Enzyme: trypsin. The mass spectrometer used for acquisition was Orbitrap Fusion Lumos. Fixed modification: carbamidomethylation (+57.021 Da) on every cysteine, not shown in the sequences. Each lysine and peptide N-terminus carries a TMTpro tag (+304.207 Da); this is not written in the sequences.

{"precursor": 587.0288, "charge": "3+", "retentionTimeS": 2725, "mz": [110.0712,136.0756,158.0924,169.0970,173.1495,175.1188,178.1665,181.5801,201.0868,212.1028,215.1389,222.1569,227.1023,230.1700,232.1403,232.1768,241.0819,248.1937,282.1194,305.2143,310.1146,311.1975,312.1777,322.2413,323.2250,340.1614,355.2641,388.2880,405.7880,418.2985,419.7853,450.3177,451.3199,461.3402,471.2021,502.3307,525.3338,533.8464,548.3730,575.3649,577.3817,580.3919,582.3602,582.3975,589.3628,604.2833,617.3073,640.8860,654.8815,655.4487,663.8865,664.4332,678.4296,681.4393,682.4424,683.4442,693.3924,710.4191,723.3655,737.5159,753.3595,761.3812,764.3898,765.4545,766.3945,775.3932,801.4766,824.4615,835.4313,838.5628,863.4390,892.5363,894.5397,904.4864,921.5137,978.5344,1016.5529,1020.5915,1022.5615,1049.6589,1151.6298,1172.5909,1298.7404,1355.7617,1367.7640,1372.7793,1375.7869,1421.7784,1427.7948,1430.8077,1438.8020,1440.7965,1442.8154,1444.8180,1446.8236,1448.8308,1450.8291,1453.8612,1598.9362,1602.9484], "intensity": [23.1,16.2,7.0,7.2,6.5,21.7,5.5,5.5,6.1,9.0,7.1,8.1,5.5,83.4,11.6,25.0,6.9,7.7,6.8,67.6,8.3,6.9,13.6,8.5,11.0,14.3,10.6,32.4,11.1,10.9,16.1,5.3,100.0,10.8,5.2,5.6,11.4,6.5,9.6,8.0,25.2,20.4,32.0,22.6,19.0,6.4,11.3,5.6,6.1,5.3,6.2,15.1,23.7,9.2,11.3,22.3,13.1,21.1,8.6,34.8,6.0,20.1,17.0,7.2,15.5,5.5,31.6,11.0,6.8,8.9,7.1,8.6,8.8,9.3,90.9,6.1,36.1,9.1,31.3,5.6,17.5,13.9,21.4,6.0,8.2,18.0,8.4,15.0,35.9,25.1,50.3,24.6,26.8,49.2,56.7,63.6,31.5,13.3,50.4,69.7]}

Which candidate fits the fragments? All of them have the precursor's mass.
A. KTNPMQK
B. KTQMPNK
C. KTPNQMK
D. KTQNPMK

C, i.e. KTPNQMK.

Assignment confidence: secure, 99%
Ions assigned:
451.3199: y1
921.5137: y5
305.2143: cleaved tag
737.5159: b1
582.3602: y2
1022.5615: y6
710.4191: y3
589.3628: b5^2
419.7853: b2^2
340.1614: PNQ internal
693.3924: y3-17
525.3338: b4^2
824.4615: y4
904.4864: y5-17
838.5628: b2
654.8815: b6^2
1049.6589: b4
471.2021: PNQM internal